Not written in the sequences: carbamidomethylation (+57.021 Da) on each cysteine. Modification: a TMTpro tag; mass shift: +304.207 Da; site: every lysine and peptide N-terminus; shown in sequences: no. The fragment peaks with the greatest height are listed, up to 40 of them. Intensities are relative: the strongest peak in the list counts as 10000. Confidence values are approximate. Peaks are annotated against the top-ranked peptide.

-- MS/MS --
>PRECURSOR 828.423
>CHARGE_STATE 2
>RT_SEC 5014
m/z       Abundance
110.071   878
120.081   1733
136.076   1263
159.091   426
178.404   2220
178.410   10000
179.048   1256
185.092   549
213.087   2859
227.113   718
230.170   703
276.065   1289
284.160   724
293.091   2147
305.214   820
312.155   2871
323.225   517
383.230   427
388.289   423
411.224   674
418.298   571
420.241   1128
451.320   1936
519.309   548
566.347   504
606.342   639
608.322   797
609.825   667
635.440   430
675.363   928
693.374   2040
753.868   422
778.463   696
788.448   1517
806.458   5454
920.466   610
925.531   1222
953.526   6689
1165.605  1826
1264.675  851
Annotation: 179.048 y1 +C, 293.091 y2 +N, 420.241 b1 +D, 519.309 b2 +V, 606.342 b3 +S, 693.374 b4 +S, 806.458 b5 +L, 953.526 b6 +F, 1165.605 b8 +PD, 1264.675 b9 +V, 276.065 y2-NH3, 675.363 b4-H2O, 788.448 b5-H2O, 778.463 a5, 925.531 a6, 185.092 internal-PD-CO, 213.087 internal-PD, 312.155 internal-PDV, 411.224 internal-PDVV, 120.081 F immonium, 305.214 cleaved tag
Sequence: DVSSLFPDVVNC (90%)
Chemical formula: C66[13C]7H115N15[15N]2O24S
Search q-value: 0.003
From protein: AP-2 complex subunit beta (AP2B1, P63010)
Location: 46-57
Protein's organism: Homo sapiens

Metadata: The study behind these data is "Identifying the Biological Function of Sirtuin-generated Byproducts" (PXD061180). Organism of origin: Homo sapiens. Sample conditions: strain: HCT116; material: cell lysate; extract: soluble fraction after 48-58 °C heat gradient; multiplexed treatments: water control, O-acetyl-ADP-ribose, ADP-ribose, nicotinamide, NAD, AMP (1 mM each). Enzyme used for proteolysis: trypsin. Instrument used: Orbitrap Fusion Lumos. Fragmentation used: HCD.